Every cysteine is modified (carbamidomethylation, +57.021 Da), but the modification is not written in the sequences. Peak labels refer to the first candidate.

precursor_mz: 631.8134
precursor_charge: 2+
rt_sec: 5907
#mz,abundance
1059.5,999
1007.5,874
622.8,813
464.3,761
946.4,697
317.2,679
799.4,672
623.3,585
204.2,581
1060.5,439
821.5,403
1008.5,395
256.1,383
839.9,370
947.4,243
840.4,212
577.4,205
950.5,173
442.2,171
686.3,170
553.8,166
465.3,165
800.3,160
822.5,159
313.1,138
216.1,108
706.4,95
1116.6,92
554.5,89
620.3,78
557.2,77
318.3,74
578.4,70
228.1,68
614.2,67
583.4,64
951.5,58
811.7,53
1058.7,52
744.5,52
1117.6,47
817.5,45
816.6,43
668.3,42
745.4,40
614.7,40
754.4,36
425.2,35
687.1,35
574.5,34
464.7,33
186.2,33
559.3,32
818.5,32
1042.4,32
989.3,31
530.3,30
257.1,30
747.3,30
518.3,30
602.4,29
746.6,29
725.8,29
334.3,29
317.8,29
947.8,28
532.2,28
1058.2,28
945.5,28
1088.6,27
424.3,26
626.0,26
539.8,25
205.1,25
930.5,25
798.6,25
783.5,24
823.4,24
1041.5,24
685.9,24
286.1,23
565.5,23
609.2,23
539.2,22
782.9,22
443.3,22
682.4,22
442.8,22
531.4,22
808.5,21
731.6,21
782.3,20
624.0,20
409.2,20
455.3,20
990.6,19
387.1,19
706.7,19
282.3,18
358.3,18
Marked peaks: {"y2-H2O": 186.2, "y2": 204.2, "a2": 228.1, "b2": 256.1, "b3": 313.1, "y3": 317.2, "b4-NH3": 425.2, "b4": 442.2, "y4": 464.3, "b5-H2O": 539.2, "y10^2": 553.8, "b5": 557.2, "y5": 577.4, "y5 isotope": 578.4, "parent-H2O^2": 622.8, "b6-H2O": 668.3, "b6": 686.3, "b6 isotope": 687.1, "y6": 706.4, "b7-NH3": 782.3, "b7": 799.4, "b7 isotope": 800.3, "y7": 821.5, "y7 isotope": 822.5, "b8": 946.4, "b8 isotope": 947.4, "y8": 950.5, "y8 isotope": 951.5, "y9": 1007.5, "y9 isotope": 1008.5, "b9-H2O": 1041.5, "b9-NH3": 1042.4, "b9": 1059.5, "b9 isotope": 1060.5, "b10": 1116.6, "b10 isotope": 1117.6}
Likeliest peptide: [Formyl]-QVGEDELFLGK
Probability correct: 0.90
PTMs: formylation on the N-terminus
Monoisotopic mass: 1261.6190 Da
Precursor error: -5.4 ppm
Share of listed intensity explained: 75%
Protein: Uncharacterized protein (AB1Y20_013992, A0AB34IHB8)
Protein positions: 218-228
Observed mass: 1261.612 Da
Residues whose order the peaks leave open: none

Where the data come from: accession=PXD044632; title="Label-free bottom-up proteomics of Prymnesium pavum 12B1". Sample source (organism): Prymnesium parvum. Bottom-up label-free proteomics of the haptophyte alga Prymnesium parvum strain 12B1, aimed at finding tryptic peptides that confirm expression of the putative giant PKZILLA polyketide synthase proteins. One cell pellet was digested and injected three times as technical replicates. Sample conditions: strain: 12B1; material: lyophilized cell pellet; extract: tryptic peptides (urea/SDS lysate). Proteins were digested with trypsin. Fragmentation: CID; instrument: Orbitrap Fusion. Fragments were measured at unit resolution, so match them within 0.5 m/z.